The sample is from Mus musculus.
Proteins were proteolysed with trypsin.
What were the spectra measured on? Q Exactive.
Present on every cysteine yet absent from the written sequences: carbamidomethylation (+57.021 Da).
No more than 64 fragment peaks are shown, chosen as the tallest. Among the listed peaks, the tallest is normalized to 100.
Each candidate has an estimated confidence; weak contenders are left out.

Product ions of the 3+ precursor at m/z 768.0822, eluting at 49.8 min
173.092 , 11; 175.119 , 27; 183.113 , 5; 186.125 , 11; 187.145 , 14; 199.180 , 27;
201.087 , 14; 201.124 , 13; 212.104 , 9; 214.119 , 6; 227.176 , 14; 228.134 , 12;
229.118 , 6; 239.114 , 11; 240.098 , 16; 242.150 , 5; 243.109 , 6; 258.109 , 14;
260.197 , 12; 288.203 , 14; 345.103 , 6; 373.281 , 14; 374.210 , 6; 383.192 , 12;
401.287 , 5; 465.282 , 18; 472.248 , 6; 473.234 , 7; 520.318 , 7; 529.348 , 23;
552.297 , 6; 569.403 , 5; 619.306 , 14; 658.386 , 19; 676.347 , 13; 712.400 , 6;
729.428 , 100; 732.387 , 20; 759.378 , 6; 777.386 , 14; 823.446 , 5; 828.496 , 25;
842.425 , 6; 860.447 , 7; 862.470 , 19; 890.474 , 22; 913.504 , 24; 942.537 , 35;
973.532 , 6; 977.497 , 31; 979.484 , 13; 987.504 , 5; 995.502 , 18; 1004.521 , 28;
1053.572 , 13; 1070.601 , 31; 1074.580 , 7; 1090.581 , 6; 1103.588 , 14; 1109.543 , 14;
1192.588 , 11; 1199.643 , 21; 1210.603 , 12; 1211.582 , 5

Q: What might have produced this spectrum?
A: KQQQYTLNVEQNVAEQLLR (prob. 99%)

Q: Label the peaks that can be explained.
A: y1 (175.119), y2 (288.203), y3 (401.287), y4 (529.348), y5 (658.386), y6 (729.428), y7 (828.496), y8 (942.537), y9 (1070.601), y10 (1199.643), b5 (676.347), b6 (777.386), b7 (890.474), b8 (1004.521), b9 (1103.588), b9++ (552.297), y6-NH3 (712.400), y9-NH3 (1053.572), b6-H2O (759.378), AE-CO internal (173.092), NV-CO internal (186.125), LL-CO internal (199.180), AE internal (201.087), VE-CO internal (201.124), NV internal (214.119), LL internal (227.176), LN internal (228.134), VE internal (229.118), EQ-H2O internal (240.098), QL internal (242.150), QN internal (243.109), EQ internal (258.109)

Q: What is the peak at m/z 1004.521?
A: At m/z 1004.521: b8, corresponding to the first 8 residues (KQQQYTLN), charge 1+.

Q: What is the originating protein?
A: Dynactin associated protein (Dynap, Q9D7M5), residues 4 to 22; number of other genes with the same peptide: 1.

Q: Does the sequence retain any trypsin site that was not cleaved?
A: The peptide has 1, after K1.